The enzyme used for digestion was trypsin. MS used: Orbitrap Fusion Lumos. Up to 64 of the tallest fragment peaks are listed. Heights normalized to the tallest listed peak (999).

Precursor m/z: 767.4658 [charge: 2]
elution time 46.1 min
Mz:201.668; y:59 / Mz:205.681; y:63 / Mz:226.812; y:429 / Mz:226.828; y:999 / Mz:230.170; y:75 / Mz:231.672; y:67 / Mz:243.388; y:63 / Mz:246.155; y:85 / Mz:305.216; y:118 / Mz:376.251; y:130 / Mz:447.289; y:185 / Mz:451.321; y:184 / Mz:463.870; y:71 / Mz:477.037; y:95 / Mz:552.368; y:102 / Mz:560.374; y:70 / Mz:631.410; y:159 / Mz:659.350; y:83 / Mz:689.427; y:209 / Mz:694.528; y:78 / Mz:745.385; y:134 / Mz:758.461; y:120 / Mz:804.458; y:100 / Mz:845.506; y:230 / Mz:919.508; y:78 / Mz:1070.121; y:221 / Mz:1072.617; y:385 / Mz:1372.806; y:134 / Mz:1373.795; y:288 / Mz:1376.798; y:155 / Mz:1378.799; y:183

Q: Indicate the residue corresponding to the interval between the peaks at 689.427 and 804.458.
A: A difference of 115.031 is observed; it matches aspartate (D), residue mass 115.027.

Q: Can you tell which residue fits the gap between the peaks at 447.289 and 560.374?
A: The peaks are 113.085 apart, matching leucine or isoleucine (L/I) with residue mass 113.084.

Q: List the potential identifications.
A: (+304.21)-AALAVDHTK(+304.21) 99%

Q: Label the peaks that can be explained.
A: cleaved tag at 305.216; b(1) at 376.251; b(2) at 447.289; y(1) at 451.321; y(2) at 552.368; b(3) at 560.374; b(4) at 631.410; y(3) at 689.427; precursor-H2O^2 at 758.461; y(4) at 804.458; b(6) at 845.506

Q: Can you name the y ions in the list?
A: y1, y2, y3 and y4.

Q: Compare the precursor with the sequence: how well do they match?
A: Calculated m/z: 767.4659; error: -0.1 ppm.

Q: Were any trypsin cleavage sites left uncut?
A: None present.